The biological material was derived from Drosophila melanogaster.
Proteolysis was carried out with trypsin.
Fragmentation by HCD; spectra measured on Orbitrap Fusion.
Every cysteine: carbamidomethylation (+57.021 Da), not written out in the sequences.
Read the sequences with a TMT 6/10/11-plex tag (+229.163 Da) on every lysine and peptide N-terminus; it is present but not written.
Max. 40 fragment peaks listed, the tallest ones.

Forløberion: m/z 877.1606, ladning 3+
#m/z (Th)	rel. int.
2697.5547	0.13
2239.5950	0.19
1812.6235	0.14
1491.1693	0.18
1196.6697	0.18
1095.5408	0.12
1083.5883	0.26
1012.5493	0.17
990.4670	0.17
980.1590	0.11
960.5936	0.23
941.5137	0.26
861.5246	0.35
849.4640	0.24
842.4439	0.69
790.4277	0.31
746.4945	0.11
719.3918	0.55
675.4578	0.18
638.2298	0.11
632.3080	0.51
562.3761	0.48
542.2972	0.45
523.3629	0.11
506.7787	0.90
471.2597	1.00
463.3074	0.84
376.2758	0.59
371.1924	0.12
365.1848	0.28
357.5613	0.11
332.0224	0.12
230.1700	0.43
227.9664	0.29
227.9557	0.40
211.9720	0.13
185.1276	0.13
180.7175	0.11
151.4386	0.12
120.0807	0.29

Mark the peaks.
{"185.1276": "int. AL", "230.1700": "whole tag", "371.1924": "int. ALAD", "376.2758": "y1", "463.3074": "y2", "562.3761": "y3", "632.3080": "b4", "675.4578": "y4", "746.4945": "y5", "842.4439": "b6", "861.5246": "y6", "941.5137": "b7", "960.5936": "y7", "1012.5493": "b8", "1083.5883": "b9", "1196.6697": "b10"}

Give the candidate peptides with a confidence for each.
#1 EGSEPLVAALADSSLVDAIVSK | 99%

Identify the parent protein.
MIP22121p (CG7971-RA, D5SHM0), residues 41 to 62 (other genes whose proteins hold it: 1).

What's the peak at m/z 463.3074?
m/z 463.3074 is assigned as y2, that is, the last 2 residues (SK), charge 1+.

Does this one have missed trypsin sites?
Zero missed sites.